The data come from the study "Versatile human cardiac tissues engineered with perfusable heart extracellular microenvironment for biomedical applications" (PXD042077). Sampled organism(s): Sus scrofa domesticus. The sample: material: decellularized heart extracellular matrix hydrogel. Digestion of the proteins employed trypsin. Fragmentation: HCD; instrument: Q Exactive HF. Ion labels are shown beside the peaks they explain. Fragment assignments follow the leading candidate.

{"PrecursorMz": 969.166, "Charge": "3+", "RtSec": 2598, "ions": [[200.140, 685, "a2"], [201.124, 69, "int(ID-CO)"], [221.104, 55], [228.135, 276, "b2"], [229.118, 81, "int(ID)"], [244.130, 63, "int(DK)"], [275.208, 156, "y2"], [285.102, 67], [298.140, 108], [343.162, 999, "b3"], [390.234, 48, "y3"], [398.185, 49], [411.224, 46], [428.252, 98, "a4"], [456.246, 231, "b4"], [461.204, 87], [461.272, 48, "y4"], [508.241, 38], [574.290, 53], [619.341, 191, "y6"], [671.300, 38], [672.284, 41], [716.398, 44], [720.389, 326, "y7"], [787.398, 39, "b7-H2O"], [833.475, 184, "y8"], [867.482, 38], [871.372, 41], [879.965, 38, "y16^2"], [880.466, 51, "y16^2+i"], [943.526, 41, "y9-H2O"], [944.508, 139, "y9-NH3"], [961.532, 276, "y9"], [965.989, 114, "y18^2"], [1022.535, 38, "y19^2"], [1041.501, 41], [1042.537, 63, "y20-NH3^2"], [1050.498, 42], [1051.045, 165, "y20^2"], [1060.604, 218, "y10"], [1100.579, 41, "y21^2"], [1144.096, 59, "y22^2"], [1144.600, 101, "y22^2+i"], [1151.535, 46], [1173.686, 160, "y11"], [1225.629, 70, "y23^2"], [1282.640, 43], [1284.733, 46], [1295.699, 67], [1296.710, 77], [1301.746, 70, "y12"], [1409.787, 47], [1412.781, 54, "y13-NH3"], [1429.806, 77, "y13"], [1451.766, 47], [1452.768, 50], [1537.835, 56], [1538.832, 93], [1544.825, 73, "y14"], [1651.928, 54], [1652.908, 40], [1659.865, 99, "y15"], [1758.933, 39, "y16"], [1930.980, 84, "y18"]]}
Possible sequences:
#1 (cam)-GIDIYSVGIGDVDDQQLVQITGTADKK 0.70